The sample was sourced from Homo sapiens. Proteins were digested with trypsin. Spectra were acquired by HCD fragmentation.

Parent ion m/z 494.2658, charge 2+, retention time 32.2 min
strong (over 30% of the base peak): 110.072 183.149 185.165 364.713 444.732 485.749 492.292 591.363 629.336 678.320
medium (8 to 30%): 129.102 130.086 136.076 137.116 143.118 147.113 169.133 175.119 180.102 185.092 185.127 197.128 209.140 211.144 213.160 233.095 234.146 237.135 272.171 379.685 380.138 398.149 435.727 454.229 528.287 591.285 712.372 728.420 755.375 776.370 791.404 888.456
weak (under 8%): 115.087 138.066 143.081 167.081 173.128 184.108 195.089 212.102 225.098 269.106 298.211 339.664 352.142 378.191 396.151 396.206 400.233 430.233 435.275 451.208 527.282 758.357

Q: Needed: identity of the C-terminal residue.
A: Lysine, i.e. K.

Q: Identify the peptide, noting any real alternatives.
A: VPLSHGYSK (99%)

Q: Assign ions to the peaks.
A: 110.072 [Imm-H], 129.102 [y1-18], 130.086 [y1-17], 136.076 [Imm-Y], 147.113 [y1], 169.133 [a2], 197.128 [b2], 234.146 [y2], 339.664 [y6^2+], 396.206 [y7^2+], 435.727 [y8-18^2+], 444.732 [y8^2+], 454.229 [y4], 485.749 [precursor-17^2+], 591.285 [y5], 678.320 [y6], 791.404 [y7], 888.456 [y8]